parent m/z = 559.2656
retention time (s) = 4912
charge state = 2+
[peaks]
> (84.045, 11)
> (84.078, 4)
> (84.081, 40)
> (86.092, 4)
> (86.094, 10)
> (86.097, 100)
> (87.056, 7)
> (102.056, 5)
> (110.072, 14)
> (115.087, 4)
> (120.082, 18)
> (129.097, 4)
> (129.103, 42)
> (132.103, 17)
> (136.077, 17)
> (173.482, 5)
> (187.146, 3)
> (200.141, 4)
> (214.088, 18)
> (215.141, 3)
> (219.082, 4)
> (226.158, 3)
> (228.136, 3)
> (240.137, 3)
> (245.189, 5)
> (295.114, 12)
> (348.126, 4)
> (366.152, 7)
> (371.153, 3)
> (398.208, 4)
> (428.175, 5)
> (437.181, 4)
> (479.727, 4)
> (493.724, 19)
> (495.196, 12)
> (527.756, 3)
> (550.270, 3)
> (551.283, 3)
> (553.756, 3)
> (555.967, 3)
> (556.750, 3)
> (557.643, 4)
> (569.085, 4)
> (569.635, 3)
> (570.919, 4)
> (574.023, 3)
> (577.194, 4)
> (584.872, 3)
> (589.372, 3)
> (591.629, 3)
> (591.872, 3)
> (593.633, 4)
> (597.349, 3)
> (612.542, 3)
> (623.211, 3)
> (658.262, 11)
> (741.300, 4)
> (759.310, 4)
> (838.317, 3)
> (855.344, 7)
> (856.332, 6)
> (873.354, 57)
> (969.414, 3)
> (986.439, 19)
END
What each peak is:
132.103  y1
245.189  y2
295.114  b2
366.152  b3
495.196  b4
658.262  b5
759.310  b6
873.354  b7
986.439  b8
741.300  b6-18
855.344  b7-18
856.332  b7-17
969.414  b8-17
550.270  prec-18(2+)
200.141  NI-28 internal
219.082  M[Oxidation]A internal
228.136  NI internal
348.126  M[Oxidation]AE internal
84.045  Imm-E-18
86.097  Imm-L/I
87.056  Imm-N
102.056  Imm-E
120.082  Imm-F
136.077  Imm-Y
Potential peptides:
#1 FM[Oxidation]AEYTNII: firm, 99%
Calculated monoisotopic mass: 1116.5161 Da
Intensity explained: 57%
Bond coverage: 7 of 8
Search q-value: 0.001
Protein match: NADH-ubiquinone oxidoreductase chain 1 (MT-ND1, P03886)
Protein's organism: Homo sapiens
Measured neutral mass: 1116.517 Da

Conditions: This sample is of Homo sapiens origin. Sample details: run type: fraction series; strain: SK-N-MC expressing HLA-A*02:01; material: cells; health: Ewing sarcoma; treatment: interferon gamma; dose: 100 IU/mL; time: 24 h; extract: HLA class I peptides (bb7.2 immunoprecipitation); fraction: 6. Which protease was used? None; the peptides were measured undigested. The instrument was Orbitrap Fusion, and the fragmentation method was HCD.